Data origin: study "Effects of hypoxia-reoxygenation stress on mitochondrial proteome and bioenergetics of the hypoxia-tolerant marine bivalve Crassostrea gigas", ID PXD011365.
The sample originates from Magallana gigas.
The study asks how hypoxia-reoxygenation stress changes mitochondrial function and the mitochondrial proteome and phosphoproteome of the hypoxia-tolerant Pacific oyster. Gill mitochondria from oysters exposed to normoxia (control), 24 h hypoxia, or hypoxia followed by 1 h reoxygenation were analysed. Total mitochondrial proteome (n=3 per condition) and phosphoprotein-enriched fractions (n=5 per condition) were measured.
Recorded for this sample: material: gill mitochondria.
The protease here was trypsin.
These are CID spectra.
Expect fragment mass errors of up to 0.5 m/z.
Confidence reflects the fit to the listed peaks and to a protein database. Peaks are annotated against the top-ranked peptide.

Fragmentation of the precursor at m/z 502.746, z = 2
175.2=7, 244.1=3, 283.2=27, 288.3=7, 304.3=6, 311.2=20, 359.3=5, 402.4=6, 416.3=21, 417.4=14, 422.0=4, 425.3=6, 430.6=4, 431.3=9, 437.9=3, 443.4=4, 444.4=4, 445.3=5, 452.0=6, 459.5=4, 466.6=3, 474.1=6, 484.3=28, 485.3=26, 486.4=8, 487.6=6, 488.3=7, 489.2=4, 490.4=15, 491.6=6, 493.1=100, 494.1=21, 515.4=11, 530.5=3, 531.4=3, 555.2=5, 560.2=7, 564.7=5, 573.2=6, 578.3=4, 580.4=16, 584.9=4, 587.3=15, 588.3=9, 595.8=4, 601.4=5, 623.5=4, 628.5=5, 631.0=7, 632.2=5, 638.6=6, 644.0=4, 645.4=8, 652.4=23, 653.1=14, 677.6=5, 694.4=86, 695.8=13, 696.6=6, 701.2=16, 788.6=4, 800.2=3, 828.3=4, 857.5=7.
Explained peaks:
m/z 175.2: y1 +R
m/z 304.3: y2 +E
m/z 580.4: y4 +YL
m/z 694.4: y5 +N
m/z 857.5: y6 +Y
m/z 311.2: b2 +FY
m/z 425.3: b3 +N
m/z 283.2: a2
Sequences that fit:
  FYNYLER (0.99)
Molecular formula: C48H65N11O13
Cleavages seen: 5 of 6
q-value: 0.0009
Observed mass: 1003.477 Da